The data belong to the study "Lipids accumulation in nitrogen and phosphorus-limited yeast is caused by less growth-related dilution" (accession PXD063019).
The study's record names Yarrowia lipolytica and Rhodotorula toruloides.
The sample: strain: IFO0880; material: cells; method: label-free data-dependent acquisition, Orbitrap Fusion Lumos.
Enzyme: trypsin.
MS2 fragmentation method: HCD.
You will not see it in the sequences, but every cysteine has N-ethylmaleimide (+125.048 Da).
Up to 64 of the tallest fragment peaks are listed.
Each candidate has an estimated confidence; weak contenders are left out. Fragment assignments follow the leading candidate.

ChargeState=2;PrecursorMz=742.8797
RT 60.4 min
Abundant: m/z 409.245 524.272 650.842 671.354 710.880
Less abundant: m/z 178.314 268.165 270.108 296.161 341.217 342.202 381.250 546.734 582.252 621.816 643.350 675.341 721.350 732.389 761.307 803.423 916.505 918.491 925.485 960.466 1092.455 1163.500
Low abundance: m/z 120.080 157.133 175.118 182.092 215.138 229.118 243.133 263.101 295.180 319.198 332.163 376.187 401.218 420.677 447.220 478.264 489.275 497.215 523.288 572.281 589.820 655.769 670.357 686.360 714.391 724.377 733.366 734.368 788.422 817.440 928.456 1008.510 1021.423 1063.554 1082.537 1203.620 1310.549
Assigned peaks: {"y1 +R": 175.118, "y4 +NTV": 489.275, "y6 +GE": 675.341, "y7 +L": 788.422, "y8 +H": 925.485, "y10++ +AM(+15.99)": 572.281, "y11++ +V": 621.816, "b2 +LE": 243.133, "b3 +V": 342.202, "y11-CH4SO++": 589.820, "a2": 215.138, "precursor-CH4SO++": 710.880, "precursor-NH3++": 734.368}
Proposed sequence: LEVAM(+15.99)HLGENTVR
Estimated confidence: highly likely, 90%
Formula: C62H105N19O21S; Calculated monoisotopic mass: 1483.7453 Da; Error: -0.3 ppm; Intensity explained: 19%; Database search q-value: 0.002; Peptide ends: one end was not made by the enzyme; Order taken from the database: L1-E2, A4-M5, G8-E9, N10-V12